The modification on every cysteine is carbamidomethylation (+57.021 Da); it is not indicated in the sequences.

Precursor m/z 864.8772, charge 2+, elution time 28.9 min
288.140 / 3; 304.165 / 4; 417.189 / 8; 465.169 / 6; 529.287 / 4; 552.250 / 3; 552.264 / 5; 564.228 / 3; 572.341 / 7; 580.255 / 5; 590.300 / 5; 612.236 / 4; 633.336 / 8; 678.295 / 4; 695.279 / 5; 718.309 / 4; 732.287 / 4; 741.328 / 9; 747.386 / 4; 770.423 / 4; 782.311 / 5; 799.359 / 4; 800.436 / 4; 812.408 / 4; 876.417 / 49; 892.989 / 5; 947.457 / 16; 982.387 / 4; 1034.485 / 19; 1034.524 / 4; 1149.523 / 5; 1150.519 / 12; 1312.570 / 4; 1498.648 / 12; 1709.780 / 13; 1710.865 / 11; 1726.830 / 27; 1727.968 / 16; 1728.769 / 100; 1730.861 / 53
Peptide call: MVGEYDSAENSLEER
Posterior probability: 99%
Lower-ranked matches: none close
Chemical formula: C70H109N19O30S; Bonds covered: 11 of 14; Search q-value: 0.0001; Neutral mass: 1727.740 Da; Order taken from the database: S11-E13, E14-R15
Labelled peaks: 288.140 b3, 304.165 y2, 417.189 b4, 465.169 int(GEYD), 580.255 b5, 633.336 y5, 695.279 b6, 741.328 y13-NH3^2, 747.386 y6, 782.311 b7, 799.359 y14^2, 876.417 y7, 947.457 y8, 982.387 b9, 1034.485 y9, 1149.523 y10, 1312.570 y11, 1498.648 y13, 1728.769 parent

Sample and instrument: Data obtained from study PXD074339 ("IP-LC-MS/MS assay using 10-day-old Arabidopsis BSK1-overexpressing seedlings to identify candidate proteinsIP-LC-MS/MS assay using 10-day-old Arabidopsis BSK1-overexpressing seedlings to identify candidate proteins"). Source organism: Arabidopsis thaliana. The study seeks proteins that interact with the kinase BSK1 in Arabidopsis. The peptides come from proteins digested with trypsin. Instrument = timsTOF Pro; fragmentation = CID.